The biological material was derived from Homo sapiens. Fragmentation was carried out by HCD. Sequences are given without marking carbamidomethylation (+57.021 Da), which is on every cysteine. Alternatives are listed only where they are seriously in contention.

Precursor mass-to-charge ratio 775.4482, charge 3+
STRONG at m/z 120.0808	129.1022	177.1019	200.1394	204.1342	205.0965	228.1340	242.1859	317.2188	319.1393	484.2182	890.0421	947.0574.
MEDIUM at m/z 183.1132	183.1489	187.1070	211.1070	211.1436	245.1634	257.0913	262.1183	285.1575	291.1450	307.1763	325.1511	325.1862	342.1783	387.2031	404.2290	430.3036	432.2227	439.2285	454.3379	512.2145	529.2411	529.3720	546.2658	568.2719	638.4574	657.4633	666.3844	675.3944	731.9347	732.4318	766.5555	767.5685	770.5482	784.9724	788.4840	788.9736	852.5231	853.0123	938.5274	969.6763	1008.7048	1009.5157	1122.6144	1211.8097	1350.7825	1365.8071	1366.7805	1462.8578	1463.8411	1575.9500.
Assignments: 204.1342 y2 +KG, 317.2188 y3 +L, 430.3036 y4 +I, 529.3720 y5 +V, 657.4633 y6 +K, 770.5482 y7 +L, 969.6763 y9 +KA, 1211.8097 y11 +EL, 784.9724 y14 2+ +NQD, 890.0421 y16 2+ +PL, 947.0574 y17 2+ +N, 205.0965 b2 +GF, 319.1393 b3 +N, 432.2227 b4 +L, 546.2658 b5 +N, 187.1070 y2-NH3, 529.2411 b5-NH3, 177.1019 a2, 291.1450 a3, 404.2290 a4, 183.1489 int PL-CO, 200.1394 int KA, 211.1436 int PL, 228.1340 int NL, 242.1859 int LK, 262.1183 int FN, 325.1862 int LNP, 342.1783 int NLN, 439.2285 int NLNP, 454.3379 int LKVI, 568.2719 int PLNQD, 120.0808 imm. F
Top hit: GFNLNPLNQDELKALKVILKG
ID confidence: high, 99%
PTMs: none; Error: -1.5 ppm; Share of listed intensity explained: 64%; Organism: Homo sapiens; Precursor neutral mass: 2323.323 Da